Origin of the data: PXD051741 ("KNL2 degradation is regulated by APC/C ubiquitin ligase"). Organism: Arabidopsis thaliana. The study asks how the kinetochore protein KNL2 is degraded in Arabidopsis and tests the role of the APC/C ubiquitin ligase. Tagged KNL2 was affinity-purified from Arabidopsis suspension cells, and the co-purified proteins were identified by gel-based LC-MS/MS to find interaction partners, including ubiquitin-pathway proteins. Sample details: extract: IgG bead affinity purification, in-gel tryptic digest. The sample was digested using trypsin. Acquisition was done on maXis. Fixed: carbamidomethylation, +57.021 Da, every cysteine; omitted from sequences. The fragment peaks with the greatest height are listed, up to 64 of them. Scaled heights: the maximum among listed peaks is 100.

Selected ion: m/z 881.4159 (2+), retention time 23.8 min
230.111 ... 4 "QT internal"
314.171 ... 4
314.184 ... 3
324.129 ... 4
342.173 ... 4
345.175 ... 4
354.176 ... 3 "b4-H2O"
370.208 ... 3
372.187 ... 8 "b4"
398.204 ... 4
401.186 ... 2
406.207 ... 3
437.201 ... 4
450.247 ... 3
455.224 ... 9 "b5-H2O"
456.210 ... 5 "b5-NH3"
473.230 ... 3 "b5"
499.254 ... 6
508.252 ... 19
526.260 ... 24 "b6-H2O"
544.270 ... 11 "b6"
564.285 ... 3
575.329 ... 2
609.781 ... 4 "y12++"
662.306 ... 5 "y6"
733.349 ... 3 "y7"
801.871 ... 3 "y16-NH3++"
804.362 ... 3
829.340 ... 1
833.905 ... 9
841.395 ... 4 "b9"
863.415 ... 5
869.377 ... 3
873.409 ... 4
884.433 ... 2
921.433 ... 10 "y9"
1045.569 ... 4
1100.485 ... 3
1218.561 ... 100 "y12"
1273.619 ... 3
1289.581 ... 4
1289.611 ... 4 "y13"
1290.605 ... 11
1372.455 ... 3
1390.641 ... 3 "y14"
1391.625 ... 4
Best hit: AAQTTAPAESTASVDADR
Match confidence: fairly confident
Molecular formula: C70H116N22O31 | Error: -0.2 ppm | Bonds covered: 6 of 17 | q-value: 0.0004 | Observed mass: 1760.817 Da | Termini: one end was not made by the enzyme